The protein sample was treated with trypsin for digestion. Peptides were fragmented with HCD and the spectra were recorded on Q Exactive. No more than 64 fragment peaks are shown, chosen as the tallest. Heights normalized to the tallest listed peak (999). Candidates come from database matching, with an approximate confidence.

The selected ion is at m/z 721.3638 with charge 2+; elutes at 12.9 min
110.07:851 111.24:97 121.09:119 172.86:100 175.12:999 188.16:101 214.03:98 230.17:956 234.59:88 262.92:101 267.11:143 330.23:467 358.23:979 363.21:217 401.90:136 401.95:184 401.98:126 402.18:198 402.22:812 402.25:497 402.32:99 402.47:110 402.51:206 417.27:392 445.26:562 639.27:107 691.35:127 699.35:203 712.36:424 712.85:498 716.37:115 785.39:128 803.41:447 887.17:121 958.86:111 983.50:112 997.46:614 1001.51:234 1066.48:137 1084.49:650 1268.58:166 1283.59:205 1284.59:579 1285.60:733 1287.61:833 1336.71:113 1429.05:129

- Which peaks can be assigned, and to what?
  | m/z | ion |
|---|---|
| 110.07 | imm(H) |
| 175.12 | y1 |
| 230.17 | whole tag |
| 267.11 | int HE |
| 330.23 | a1 |
| 358.23 | b1 |
| 417.27 | a2 |
| 445.26 | b2 |
| 699.35 | b5-NH3 |
| 712.36 | p-H2O 2+ |
| 712.85 | p-NH3 2+ |
| 716.37 | b5 |
| 785.39 | b6-H2O |
| 803.41 | b6 |
| 983.50 | b8-H2O |
| 997.46 | y9 |
| 1001.51 | b8 |
| 1066.48 | y10-H2O |
| 1084.49 | y10 |

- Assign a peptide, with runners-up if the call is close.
  1. [TMT6plex]-QSPSSSPTHER, 99%

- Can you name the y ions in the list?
  y1, y9 and y10.

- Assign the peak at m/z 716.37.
  The identity of the m/z 716.37 peak is b5: the first 5 residues (QSPSS), charge 1+.

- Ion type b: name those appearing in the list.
  b1, b2, b5, b6 and b8.